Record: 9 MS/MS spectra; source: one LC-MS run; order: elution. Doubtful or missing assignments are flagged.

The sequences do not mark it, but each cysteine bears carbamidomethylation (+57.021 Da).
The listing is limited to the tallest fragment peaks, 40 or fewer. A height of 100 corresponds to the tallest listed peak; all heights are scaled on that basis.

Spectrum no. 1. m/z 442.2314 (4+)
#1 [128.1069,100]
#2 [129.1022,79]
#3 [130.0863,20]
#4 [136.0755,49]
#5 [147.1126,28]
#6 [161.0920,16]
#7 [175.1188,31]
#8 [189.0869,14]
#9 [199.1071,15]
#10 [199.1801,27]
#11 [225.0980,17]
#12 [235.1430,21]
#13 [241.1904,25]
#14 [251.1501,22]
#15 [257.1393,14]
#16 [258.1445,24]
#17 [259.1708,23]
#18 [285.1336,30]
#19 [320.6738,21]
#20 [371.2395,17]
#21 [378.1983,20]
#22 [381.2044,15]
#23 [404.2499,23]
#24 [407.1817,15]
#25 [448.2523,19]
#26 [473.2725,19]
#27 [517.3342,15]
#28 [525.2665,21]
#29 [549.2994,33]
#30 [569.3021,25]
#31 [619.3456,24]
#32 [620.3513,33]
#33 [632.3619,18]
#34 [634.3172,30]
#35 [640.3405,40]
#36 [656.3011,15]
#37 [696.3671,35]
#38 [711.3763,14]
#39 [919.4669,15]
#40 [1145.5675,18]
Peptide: [Acetyl]-LIQSHPESAEDLKEK (confidence 85%) or another sequence or form (confidence 15%)
Protein: Spectrin alpha chain, non-erythrocytic 1 (Sptan1, P16546); Residues the ladder does not order: L1-H5, P6-E7, S8-A9, K13-E14
Matched peaks: {"a1+": 128.1069, "y1-H2O+": 129.1022, "y1+": 147.1126, "a2+": 241.1904, "y2-H2O+": 258.1445, "y3+": 404.2499, "y4++": 259.1708, "y1-NH3+": 130.0863, "y10+": 1145.5675, "y5+": 632.3619, "y8+": 919.4669, "y4+": 517.3342, "y6++": 381.2044}

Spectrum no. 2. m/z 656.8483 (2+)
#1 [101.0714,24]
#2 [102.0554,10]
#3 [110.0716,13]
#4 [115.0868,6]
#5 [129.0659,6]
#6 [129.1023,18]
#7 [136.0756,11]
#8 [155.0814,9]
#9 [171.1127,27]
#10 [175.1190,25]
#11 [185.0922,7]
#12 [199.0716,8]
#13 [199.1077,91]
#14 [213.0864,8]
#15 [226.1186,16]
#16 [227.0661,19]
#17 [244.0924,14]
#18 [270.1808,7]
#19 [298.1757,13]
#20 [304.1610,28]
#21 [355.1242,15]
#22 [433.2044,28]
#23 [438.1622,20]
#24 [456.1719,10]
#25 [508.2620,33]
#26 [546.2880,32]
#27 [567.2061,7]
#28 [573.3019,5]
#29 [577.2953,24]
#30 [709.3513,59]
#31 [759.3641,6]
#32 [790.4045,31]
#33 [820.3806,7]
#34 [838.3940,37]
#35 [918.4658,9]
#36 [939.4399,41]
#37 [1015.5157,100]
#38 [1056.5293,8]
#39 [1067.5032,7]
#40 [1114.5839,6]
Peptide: [Delta:H(2)C(2)]-TAVPQGQETLSR (confidence 30%) or another sequence or form (confidence 70%)
Matched peaks: {"y9+": 1015.5157, "b2+": 199.1077, "y9++": 508.2620, "y7+": 790.4045, "a2+": 171.1127, "y1+": 175.1190, "Q immonium": 101.0714, "PQ internal": 226.1186, "b3+": 298.1757, "E immonium": 102.0554, "y8+": 918.4658, "b8-NH3+": 820.3806, "a3+": 270.1808, "y10+": 1114.5839}

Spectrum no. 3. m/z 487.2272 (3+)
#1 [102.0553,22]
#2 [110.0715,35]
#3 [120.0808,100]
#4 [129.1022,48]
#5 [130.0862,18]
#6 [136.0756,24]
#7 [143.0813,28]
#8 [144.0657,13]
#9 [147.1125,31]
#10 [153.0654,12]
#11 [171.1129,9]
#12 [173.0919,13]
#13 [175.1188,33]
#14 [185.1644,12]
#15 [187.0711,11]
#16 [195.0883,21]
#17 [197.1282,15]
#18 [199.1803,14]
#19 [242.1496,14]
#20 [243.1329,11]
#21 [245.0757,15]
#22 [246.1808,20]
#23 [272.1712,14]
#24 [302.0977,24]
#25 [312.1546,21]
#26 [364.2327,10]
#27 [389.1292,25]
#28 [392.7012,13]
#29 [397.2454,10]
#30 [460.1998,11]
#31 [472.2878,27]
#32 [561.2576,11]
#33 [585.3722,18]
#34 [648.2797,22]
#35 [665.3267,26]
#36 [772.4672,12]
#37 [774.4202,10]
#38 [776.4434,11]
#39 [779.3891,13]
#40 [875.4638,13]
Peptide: DAYDM[Oxidation]AKLLCDK isolated at M+1 (confidence 25%) or [Delta:H(2)C(2)]-LGDLQADSDESQR (confidence 10%) or another sequence or form (confidence 65%)
The evidence is split between these peptides.
Matched peaks for the first candidate: {"y1-H2O+": 129.1022, "y1+": 147.1125, "Y immonium": 136.0756, "b11-NH3++": 648.2797, "y1-NH3+": 130.0862, "y6+": 776.4434, "b2+": 187.0711}

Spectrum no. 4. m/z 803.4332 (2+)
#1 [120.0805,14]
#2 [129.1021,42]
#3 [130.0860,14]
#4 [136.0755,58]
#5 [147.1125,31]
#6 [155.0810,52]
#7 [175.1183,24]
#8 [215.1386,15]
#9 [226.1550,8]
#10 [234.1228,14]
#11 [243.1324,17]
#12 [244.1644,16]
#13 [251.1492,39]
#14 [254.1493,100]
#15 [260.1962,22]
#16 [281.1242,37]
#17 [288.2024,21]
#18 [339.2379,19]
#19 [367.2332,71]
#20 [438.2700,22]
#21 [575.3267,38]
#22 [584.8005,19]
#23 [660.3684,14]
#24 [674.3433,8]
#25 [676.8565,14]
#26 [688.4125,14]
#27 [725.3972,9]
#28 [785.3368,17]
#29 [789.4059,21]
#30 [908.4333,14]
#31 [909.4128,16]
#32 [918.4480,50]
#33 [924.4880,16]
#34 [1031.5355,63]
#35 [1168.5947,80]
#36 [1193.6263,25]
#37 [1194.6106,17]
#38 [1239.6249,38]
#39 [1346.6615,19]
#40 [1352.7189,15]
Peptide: [Delta:H(2)C(2)]-AGVLAHLEEERDLK (confidence 90%)
Residues the ladder does not order: A1-G2, E10-D12
Matched peaks: {"b3+": 254.1493, "y9+": 1168.5947, "b4+": 367.2332, "y8+": 1031.5355, "b2+": 155.0810, "y7+": 918.4480, "y1-H2O+": 129.1021, "HL internal": 251.1492, "b6+": 575.3267, "y10+": 1239.6249, "y1+": 147.1125, "y2+": 260.1962, "b5+": 438.2700, "y6+": 789.4059, "a4+": 339.2379, "b12+": 1346.6615, "y9++": 584.8005, "LE internal": 243.1324, "LE-CO internal": 215.1386, "y11+": 1352.7189, "y5+": 660.3684, "y11++": 676.8565, "y1-NH3+": 130.0860, "b7+": 688.4125, "a3+": 226.1550}

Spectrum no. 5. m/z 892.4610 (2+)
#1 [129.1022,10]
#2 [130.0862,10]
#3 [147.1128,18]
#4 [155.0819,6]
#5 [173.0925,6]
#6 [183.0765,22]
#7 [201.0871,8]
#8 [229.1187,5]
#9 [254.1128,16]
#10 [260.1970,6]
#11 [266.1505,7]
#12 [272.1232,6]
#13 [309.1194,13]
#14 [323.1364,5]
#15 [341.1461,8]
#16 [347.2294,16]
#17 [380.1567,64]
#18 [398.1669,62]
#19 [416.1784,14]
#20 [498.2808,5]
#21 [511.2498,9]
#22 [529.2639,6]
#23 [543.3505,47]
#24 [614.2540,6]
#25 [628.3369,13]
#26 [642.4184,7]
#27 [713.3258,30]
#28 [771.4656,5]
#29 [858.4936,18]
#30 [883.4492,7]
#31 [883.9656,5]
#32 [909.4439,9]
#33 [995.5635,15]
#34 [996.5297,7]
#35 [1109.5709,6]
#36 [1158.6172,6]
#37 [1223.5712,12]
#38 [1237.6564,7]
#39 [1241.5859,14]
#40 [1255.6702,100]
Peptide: [Acetyl]-SAASGIPYHSEVPVSLK (confidence 85%) or another sequence or form (confidence 15%)
Protein: Spectrin beta chain, non-erythrocytic 1 (Sptbn1, Q62261); Residues the ladder does not order: S1-A2, S4-G5, P13-V14
Matched peaks: {"y11+": 1255.6702, "b5-H2O+": 398.1669, "y5+": 543.3505, "PYHSEV internal": 713.3258, "b2-H2O+": 183.0765, "y8+": 858.4936, "y1+": 147.1128, "b3-H2O+": 254.1128, "y3+": 347.2294, "b5+": 416.1784, "b12+": 1241.5859, "y11++": 628.3369, "b12-H2O+": 1223.5712, "y1-H2O+": 129.1022, "y1-NH3+": 130.0862, "b6-H2O+": 511.2498, "b2+": 201.0871, "b4-H2O+": 341.1461, "y6+": 642.4184, "y11-H2O+": 1237.6564, "PYHSE internal": 614.2540, "y2+": 260.1970, "b6+": 529.2639, "y10+": 1158.6172, "b3+": 272.1232, "a2+": 173.0925, "EV internal": 229.1187, "y9++": 498.2808, "y7+": 771.4656}

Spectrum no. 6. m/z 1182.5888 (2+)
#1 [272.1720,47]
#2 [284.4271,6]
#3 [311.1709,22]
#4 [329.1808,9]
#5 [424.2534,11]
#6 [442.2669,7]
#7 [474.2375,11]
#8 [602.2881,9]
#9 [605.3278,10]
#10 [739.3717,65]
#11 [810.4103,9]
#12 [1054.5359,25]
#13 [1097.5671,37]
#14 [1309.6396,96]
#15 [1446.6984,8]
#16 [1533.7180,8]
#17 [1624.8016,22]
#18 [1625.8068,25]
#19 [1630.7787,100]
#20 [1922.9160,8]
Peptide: GALSLYQPSHPDSSLAPGPSEPR isolated at M+1 (confidence 99%)
Protein: Myosin phosphatase Rho-interacting protein (Mprip, Q5SWZ5); Residues the ladder does not order: G1-S4, P11-D12, S13-L15, P17-E21, P22-R23
Matched peaks: {"y16+": 1630.7787, "y13+": 1309.6396, "y7+": 739.3717, "y2+": 272.1720, "y11+": 1097.5671, "b10+": 1054.5359, "b16+ isotope": 1625.8068, "b4-H2O+": 311.1709, "b16+": 1624.8016, "b5-H2O+": 424.2534, "b6+": 605.3278, "b4+": 329.1808, "y8+": 810.4103, "y15+": 1533.7180, "y14+": 1446.6984, "b5+": 442.2669}

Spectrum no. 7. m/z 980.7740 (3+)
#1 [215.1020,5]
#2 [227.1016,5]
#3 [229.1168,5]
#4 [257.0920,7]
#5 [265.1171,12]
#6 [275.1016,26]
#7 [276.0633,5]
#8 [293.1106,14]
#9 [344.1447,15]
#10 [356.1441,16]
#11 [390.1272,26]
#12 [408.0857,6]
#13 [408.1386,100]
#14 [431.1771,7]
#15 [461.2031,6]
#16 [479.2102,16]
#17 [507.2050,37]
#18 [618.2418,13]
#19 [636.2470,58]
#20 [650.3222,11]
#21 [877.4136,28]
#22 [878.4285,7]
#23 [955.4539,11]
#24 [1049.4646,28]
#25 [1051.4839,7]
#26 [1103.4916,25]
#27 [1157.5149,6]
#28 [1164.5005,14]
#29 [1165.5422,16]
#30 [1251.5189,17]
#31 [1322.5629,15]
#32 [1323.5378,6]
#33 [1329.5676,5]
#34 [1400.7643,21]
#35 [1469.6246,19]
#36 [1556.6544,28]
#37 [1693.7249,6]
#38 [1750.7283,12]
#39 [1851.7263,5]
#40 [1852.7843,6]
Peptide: [Acetyl]-YSDVEVPASVTGHSFASDGDSGTCSPLR (confidence 90%)
Protein: Alpha-adducin (Add1, Q9QYC0); Residues the ladder does not order: Y1-S2, P7-T11, G19-D20, S21-R28
Matched peaks: {"b3+": 408.1386, "b5+": 636.2470, "b4+": 507.2050, "y8+": 877.4136, "y10+": 1049.4646, "y15+": 1556.6544, "b2-H2O+": 275.1016, "b3-H2O+": 390.1272, "y22++": 1103.4916, "y14+": 1469.6246, "y12+": 1251.5189, "a4+": 479.2102, "DVE internal": 344.1447, "y13+": 1322.5629, "y11+": 1164.5005, "b2+": 293.1106, "b5-H2O+": 618.2418, "y17+": 1750.7283, "a2+": 265.1171, "SDVE internal": 431.1771, "y16+": 1693.7249, "DV internal": 215.1020, "VE internal": 229.1168}

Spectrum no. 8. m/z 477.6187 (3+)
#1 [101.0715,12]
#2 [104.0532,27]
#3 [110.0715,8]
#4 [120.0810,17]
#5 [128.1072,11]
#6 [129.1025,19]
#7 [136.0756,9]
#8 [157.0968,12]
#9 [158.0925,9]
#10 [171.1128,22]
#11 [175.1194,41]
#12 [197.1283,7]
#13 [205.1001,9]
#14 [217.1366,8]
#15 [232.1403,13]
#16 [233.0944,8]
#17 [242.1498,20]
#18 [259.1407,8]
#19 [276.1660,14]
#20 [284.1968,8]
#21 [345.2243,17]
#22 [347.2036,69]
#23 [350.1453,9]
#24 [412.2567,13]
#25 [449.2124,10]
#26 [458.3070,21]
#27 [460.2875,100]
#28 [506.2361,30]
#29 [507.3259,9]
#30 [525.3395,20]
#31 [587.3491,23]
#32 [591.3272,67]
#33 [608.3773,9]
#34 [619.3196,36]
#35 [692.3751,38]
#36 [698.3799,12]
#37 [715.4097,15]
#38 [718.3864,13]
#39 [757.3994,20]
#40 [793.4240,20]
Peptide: [Acetyl]-LKGAILTTMLATR (confidence 85%) or another sequence or form (confidence 15%)
Residues the ladder does not order: L1-K2
Matched peaks: {"y4+": 460.2875, "y3+": 347.2036, "y5+": 591.3272, "y1+": 175.1194, "y6+": 692.3751, "M immonium": 104.0532, "b3++": 171.1128, "GAI internal": 242.1498, "y7+": 793.4240, "b5+": 525.3395, "y2+": 276.1660, "b4+": 412.2567, "a1+": 128.1072, "TM-CO internal": 205.1001, "y1-NH3+": 158.0925, "b5-H2O+": 507.3259, "y2-NH3+": 259.1407, "TM internal": 233.0944, "b2+": 284.1968}

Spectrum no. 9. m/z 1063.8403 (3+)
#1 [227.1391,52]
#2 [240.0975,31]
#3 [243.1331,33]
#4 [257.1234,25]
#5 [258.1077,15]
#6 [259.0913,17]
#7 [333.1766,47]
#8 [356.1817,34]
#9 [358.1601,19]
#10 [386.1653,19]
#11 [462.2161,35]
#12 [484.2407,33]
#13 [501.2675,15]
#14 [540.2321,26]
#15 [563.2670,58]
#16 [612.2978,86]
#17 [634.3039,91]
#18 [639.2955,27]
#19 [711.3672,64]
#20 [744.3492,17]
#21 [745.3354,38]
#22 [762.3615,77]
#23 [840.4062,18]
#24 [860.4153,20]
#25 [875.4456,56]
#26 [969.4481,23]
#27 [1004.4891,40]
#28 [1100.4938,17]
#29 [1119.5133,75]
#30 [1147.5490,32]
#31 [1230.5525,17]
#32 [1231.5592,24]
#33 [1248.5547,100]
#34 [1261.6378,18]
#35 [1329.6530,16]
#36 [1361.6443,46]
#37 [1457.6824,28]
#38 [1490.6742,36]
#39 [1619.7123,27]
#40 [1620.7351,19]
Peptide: [Acetyl]-ALEQQVEEMKTQLEELEDELQATEDAK (confidence 90%)
Protein: Myosin-9 (Myh9, Q8VDD5); Residues the ladder does not order: A1-L2, K10-Q12, D25-K27
Matched peaks: {"y11+": 1248.5547, "y6+": 634.3039, "b5+": 612.2978, "y7+": 762.3615, "y10+": 1119.5133, "b6+": 711.3672, "y5+": 563.2670, "y8+": 875.4456, "b2+": 227.1391, "y3+": 333.1766, "y12+": 1361.6443, "y9+": 1004.4891, "y7-NH3+": 745.3354, "y13+": 1490.6742, "y4+": 462.2161, "b3+": 356.1817, "b4+": 484.2407, "LE internal": 243.1331, "EQ-H2O internal": 240.0975, "b12+": 1457.6824, "y14+": 1619.7123, "QQ internal": 257.1234, "y21-NH3++": 1231.5592, "b8+": 969.4481, "EQQ internal": 386.1653, "VEE internal": 358.1601, "b7+": 840.4062, "y11-H2O+": 1230.5525, "EE internal": 259.0913, "b9+": 1100.4938, "y7-H2O+": 744.3492, "EQ internal": 258.1077}

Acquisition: Taxon: Mus musculus. The sample: material: whole brain lysate immunoprecipitate; treatment: anti-Gαo IP, GTPγS; dose: 100 µM nucleotide; extract: gel plug in-gel tryptic digest. The protease used was trypsin. Data were collected on Q Exactive Plus.